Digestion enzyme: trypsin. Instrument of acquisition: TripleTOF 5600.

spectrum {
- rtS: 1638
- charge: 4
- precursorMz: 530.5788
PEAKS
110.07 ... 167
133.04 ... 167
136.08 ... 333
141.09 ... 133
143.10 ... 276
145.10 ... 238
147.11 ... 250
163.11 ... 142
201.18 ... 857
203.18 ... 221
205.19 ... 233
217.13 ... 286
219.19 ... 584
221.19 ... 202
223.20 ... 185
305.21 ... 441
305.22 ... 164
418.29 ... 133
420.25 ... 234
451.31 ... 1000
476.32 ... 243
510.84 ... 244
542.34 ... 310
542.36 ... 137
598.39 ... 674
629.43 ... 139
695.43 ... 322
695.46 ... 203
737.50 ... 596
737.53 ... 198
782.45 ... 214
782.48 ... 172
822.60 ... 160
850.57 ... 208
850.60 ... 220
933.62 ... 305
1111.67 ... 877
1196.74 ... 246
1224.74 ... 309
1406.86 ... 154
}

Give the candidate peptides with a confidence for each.
1. [iTRAQ8plex]-K[iTRAQ8plex]LTC[Carbamidomethyl]IISPFK[iTRAQ8plex] | very strong, 99%

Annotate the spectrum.
| m/z | ion |
|---|---|
| 305.21 | whole tag |
| 451.31 | y1+ |
| 476.32 | b3++ |
| 598.39 | y2+ |
| 695.43 | y3+ |
| 737.50 | b1+ |
| 782.48 | y4+ |
| 822.60 | a2+ |
| 850.60 | b2+ |
| 933.62 | b3-H2O+ |
| 1111.67 | b4+ |
| 1196.74 | a5+ |
| 1224.74 | b5+ |
| 1406.86 | b7-H2O+ |

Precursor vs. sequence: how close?
The theoretical m/z is 530.5824, which gives an error of -6.7 ppm.